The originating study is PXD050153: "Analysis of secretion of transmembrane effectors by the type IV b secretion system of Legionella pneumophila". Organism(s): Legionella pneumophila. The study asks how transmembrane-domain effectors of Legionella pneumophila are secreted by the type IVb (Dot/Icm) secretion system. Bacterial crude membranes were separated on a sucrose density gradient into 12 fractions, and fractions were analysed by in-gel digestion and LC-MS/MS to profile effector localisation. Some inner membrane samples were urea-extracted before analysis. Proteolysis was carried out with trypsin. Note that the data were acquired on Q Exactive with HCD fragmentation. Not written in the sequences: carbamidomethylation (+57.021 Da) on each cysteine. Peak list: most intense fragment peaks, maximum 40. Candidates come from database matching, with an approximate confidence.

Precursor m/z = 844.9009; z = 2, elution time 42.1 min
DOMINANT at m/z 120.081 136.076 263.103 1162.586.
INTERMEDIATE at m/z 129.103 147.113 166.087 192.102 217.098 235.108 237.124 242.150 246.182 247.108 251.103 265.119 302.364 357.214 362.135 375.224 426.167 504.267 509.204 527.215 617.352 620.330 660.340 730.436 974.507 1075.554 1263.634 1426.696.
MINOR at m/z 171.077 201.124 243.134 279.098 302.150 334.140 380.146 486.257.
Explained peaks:
120.08 → imm. F
129.10 → y1-H2O
136.08 → imm. Y
147.11 → y1
235.11 → a2
237.12 → internal YT-CO
243.13 → internal LE
246.18 → y2
247.11 → internal YT-H2O
251.10 → internal DY-CO
263.10 → b2
265.12 → internal YT
279.10 → internal DY
357.21 → y3-H2O
362.14 → internal DYT-H2O
375.22 → y3
380.15 → internal DYT
426.17 → b3
486.26 → y4-H2O
504.27 → y4
509.20 → b4-H2O
527.22 → b4
617.35 → y5
730.44 → y6
974.51 → y8
1075.55 → y9
1162.59 → y10
1263.63 → y11
1426.70 → y12
Candidate: FDYTSTEDILEEVK
Match probability: 99%
Modified residues: none
Formula: C75H113N15O29
Share of listed intensity explained: 89%
Cleavages seen: 11 of 13
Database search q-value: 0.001
Precursor neutral mass: 1687.787 Da